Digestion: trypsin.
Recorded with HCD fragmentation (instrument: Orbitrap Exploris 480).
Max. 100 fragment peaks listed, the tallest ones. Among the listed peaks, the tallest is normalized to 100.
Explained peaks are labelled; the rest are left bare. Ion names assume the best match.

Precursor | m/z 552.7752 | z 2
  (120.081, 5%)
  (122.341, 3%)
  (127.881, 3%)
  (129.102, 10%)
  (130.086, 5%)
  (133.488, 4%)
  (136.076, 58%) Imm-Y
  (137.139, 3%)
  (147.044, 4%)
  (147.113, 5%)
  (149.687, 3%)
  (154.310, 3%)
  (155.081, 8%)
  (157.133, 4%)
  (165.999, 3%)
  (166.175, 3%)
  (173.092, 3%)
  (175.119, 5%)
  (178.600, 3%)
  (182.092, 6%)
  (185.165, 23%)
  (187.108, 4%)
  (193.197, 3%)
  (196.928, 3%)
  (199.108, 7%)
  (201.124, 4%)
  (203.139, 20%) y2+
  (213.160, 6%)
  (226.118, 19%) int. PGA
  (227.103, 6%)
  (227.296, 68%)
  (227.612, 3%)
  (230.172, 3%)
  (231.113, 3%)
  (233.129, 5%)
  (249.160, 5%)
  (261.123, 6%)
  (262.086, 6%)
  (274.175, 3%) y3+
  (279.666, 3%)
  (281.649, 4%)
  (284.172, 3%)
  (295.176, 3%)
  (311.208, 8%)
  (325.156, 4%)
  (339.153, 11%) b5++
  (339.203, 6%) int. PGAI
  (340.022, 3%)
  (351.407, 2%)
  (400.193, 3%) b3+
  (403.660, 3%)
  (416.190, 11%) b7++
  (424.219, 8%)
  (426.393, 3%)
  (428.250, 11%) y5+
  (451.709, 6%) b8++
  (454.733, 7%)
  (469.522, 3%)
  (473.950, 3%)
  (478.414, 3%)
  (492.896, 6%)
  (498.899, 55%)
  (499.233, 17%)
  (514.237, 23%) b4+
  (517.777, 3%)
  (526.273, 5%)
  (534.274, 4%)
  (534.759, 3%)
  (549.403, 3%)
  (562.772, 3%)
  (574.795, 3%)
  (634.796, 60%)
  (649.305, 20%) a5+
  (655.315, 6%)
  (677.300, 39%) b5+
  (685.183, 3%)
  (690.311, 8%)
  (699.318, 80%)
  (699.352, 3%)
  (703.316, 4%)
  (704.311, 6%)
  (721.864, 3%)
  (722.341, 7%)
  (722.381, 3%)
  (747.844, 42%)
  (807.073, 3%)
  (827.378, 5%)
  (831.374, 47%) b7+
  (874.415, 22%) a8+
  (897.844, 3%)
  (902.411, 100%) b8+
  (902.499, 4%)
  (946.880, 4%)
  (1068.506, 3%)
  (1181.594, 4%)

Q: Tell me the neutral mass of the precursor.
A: Subtract 1.00728 from the m/z and multiply the result by 2: 1103.536 Da.

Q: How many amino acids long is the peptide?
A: The peptide has 10 residues.

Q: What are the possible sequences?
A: RDQNYPGAIA [very likely]

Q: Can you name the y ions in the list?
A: y2, y3 and y5.

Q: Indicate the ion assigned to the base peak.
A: The signal at m/z 902.411 corresponds to b8+, namely the first 8 residues (RDQNYPGA), charge 1+.

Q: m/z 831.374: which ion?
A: m/z 831.374 represents b7+, namely the first 7 residues (RDQNYPG), charge 1+.